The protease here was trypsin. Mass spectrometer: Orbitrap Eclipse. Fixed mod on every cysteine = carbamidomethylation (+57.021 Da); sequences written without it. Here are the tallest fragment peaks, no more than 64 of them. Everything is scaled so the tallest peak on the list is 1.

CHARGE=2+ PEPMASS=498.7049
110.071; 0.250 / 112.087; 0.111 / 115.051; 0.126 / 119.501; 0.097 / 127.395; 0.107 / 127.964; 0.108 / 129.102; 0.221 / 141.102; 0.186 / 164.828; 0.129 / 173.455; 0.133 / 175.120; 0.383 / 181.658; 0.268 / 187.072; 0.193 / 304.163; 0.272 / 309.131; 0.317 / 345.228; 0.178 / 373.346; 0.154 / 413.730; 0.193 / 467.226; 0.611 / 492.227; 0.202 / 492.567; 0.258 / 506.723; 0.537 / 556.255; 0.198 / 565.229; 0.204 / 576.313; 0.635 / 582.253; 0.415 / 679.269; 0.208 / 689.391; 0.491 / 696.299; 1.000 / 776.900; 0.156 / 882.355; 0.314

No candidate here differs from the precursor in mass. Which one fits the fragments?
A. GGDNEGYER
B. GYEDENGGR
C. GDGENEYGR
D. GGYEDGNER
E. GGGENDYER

GGGENDYER, option E. The b and y ion matches total 5 for A, 1 for B, 1 for C, 4 for D and 7 for E.

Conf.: 99%
Matched peaks: y1 175.120; y2 304.163; y3 467.226; y4 582.253; y5 696.299; y7 882.355; b2 115.051; y4-NH3 565.229; y5-NH3 679.269; internal GE 187.072; immonium R-NH3 112.087